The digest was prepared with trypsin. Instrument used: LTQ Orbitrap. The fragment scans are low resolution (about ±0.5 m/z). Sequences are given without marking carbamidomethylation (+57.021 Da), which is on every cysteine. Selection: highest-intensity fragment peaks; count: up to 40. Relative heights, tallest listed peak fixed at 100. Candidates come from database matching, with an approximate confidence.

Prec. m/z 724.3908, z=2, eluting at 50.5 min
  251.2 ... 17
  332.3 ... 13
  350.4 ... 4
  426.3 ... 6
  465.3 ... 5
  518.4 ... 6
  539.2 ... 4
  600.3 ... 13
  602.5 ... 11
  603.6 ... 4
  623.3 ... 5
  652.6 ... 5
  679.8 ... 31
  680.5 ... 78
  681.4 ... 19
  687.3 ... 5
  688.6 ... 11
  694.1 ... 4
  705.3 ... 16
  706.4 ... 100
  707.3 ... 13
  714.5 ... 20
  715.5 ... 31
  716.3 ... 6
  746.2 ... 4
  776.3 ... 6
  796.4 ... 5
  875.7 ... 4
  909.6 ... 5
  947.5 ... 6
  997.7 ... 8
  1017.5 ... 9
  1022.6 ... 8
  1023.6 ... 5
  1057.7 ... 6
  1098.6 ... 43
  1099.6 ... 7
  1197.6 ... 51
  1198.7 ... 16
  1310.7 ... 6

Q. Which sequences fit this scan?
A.
#1 HLVTSEELISEGK[+6.0201] | 99%

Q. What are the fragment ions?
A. b2 251.2; b3-H2O 332.3; b3 350.4; y4 426.3; y5 539.2; y6 652.6; parent-H2O++ 715.5; b7 796.4; b8 909.6; y9 997.7; b9 1022.6; b9 isotope 1023.6; y10 1098.6; y10 isotope 1099.6; y11 1197.6; y11 isotope 1198.7; y12 1310.7

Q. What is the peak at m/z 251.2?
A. m/z 251.2 = b2; the first 2 residues (HL), charge 1+.

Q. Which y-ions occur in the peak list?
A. y4, y5, y6, y9, y10, y11 and y12.